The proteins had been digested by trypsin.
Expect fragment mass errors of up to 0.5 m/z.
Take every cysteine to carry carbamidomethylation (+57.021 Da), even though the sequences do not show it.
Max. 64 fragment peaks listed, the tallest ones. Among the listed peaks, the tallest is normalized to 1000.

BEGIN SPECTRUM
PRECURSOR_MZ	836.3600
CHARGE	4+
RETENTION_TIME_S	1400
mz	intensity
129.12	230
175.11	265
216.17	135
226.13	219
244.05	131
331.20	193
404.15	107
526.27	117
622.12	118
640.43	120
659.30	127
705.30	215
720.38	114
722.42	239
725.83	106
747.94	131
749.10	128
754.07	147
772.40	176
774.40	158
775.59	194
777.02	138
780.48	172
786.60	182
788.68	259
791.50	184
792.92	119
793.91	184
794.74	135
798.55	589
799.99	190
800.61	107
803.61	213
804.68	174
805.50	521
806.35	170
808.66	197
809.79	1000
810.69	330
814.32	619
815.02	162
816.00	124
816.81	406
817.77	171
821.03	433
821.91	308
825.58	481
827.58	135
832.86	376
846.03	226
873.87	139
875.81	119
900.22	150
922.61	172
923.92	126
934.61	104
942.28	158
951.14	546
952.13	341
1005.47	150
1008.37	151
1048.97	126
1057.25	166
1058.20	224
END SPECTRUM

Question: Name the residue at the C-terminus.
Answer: It is arginine (R).

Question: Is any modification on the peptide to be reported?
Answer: No, there is none to report.

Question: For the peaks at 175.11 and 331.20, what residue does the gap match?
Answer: The two peaks differ by 156.09; this matches arginine (R), residue mass 156.10.

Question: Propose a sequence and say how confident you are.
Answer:
- NECNQCKAPKPDGPGGGPGGSHMGGNYGDDRR	very high

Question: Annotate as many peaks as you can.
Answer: 175.11 [y1], 216.17 [a2], 226.13 [b2-H2O], 244.05 [b2], 331.20 [y2], 404.15 [b3], 705.30 [y22 3+], 747.94 [y23 3+], 816.81 [y16 2+], 827.58 [b15 2+], 873.87 [y18 2+], 922.61 [y19 2+], 951.14 [y20 2+], 1005.47 [b8], 1008.37 [y21 2+]

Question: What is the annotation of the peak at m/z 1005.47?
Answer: The peak at m/z 1005.47 is assigned to b8, which represents the first 8 residues (NECNQCKA), charge 1+.